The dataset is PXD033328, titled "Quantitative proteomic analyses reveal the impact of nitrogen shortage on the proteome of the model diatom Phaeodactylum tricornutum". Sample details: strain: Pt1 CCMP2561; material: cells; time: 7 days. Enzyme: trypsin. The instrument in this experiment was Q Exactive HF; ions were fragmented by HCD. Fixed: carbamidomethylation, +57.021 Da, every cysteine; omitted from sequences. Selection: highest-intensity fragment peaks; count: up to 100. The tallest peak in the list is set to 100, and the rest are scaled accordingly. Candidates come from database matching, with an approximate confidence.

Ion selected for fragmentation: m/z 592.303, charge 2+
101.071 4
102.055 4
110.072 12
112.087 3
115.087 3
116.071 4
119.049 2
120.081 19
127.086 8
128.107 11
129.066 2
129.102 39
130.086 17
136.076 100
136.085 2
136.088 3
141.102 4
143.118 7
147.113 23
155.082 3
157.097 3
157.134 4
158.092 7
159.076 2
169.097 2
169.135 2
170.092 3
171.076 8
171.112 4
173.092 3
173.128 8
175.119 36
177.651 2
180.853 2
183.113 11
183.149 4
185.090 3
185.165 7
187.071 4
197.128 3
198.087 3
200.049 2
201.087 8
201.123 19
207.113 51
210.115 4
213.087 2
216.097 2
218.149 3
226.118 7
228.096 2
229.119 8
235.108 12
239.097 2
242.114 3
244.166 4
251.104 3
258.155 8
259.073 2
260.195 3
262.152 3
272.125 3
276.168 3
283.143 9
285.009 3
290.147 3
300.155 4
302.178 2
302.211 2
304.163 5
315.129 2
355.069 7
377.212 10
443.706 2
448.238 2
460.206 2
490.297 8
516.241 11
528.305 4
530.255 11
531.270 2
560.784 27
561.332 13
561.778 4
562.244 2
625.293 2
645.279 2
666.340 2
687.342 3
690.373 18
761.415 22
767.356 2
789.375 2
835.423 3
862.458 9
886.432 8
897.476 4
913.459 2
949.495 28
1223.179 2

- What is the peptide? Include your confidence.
  1) AYSTAEAITTR	confident

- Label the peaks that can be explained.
  102.06 imm E, 112.09 imm R-NH3, 136.08 imm Y, 155.08 int TA-H2O, 158.09 y1-NH3, 173.09 int TA, 175.12 y1, 201.09 int AE, 207.11 a2, 235.11 b2, 251.10 int YS, 258.16 y2-H2O, 272.13 int AEA, 276.17 y2, 377.21 y3, 490.30 y4, 561.33 y5, 690.37 y6, 761.42 y7, 789.38 b8-H2O, 862.46 y8, 949.50 y9

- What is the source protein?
  Nucleoporin NSP1-like C-terminal domain-containing protein (PTTT1_LOCUS17489, A0A8J9T186), residues 434 to 444.

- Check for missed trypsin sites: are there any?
  No missed cleavages.

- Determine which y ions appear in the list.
  y1, y2, y3, y4, y5, y6, y7, y8 and y9.